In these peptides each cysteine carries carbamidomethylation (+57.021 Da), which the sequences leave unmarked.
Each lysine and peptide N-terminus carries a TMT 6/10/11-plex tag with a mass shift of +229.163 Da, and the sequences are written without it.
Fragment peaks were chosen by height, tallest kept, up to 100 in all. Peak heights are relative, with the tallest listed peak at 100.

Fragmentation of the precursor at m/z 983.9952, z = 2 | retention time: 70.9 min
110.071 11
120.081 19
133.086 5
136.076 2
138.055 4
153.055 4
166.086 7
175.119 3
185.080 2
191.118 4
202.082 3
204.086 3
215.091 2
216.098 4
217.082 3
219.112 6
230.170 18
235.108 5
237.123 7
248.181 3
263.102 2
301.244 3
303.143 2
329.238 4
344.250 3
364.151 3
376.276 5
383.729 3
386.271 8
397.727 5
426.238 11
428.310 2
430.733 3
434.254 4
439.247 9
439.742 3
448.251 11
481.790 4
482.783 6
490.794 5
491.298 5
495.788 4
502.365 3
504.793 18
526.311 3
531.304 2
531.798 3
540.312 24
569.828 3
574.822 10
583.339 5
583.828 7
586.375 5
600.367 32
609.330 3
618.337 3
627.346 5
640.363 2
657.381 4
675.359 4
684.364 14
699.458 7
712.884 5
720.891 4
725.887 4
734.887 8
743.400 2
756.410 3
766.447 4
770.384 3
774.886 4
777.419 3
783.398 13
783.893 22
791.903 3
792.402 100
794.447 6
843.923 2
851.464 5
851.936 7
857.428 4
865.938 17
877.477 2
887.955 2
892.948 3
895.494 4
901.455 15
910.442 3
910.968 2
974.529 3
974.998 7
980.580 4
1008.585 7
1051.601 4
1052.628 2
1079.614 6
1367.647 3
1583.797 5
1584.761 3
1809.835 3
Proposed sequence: RVDGHTLASSNTDFAF
Est. probability: 0.99
Elemental formula: C83[13C]4H132N23[15N]O28; Bond coverage: 13 of 15; Neutral mass: 1965.976 Da; Cleavage: one end was not made by the enzyme; Order taken from the database: V2-D3, G4-H5
Identified fragments: 110.071 [imm H] | 120.081 [imm F] | 166.086 [y1] | 202.082 [internal SN] | 216.098 [internal NT] | 217.082 [internal TD] | 219.112 [y2-H2O] | 230.170 [tag ion] | 235.108 [internal DF-CO] | 237.123 [y2] | 263.102 [internal DF] | 364.151 [internal TDF] | 386.271 [b1] | 531.304 [b8-H2O 2+] | 531.798 [b8-NH3 2+] | 540.312 [b8 2+] | 574.822 [b9-H2O 2+] | 583.339 [b3-NH3] | 583.828 [b9 2+] | 600.367 [b3] | 618.337 [b10-H2O 2+] | 627.346 [b10 2+] | 640.363 [b4-NH3] | 675.359 [b11-H2O 2+] | 684.364 [b11 2+] | 725.887 [b12-H2O 2+] | 734.887 [b12 2+] | 766.447 [a5] | 777.419 [b5-NH3] | 783.398 [b13-H2O 2+] | 783.893 [b13-NH3 2+] | 792.402 [b13 2+] | 794.447 [b5] | 857.428 [b14-NH3 2+] | 865.938 [b14 2+] | 877.477 [b6-H2O] | 892.948 [b15-NH3 2+] | 895.494 [b6] | 901.455 [b15 2+] | 974.998 [prec-H2O 2+] | 980.580 [a7] | 1008.585 [b7] | 1079.614 [b8] | 1583.797 [b13]

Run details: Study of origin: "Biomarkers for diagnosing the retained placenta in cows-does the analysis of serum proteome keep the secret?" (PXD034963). Material from Bos taurus was analysed. Experimental condition: material: serum; time: 12-24 h after calving; mixed groups: retained placenta and physiologic puerperium samples plus pooled internal standard. The enzyme used for digestion was trypsin. These spectra were measured on Q Exactive.